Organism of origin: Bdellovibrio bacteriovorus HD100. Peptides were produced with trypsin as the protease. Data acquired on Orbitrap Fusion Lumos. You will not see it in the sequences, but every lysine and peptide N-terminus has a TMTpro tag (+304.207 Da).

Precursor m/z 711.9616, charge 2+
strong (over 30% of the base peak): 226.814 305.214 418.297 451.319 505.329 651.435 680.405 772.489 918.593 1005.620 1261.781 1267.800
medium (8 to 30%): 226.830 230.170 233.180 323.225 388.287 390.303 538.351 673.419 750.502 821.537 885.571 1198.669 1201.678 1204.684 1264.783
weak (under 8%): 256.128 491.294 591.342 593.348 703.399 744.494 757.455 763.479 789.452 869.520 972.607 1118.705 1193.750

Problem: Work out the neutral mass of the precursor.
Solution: Subtract 1.00728 from the m/z and multiply the result by 2: 1421.909 Da.

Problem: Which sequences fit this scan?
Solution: ISPAVLSK
Assignment confidence: secure, 99%
Could also be: none in contention

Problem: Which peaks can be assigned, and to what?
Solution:
451.32 y1
538.35 y2
651.44 y3
750.50 y4
821.54 y5
918.59 y6
1005.62 y7
418.30 b1
505.33 b2
673.42 b4
772.49 b5
885.57 b6
972.61 b7
390.30 a1
744.49 a5
256.13 internal SPA
305.21 cleaved tag

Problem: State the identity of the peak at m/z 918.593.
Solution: Assignment for m/z 918.593: y6, i.e. the last 6 residues (PAVLSK), charge 1+.

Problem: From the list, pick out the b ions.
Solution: b1, b2, b4, b5, b6 and b7.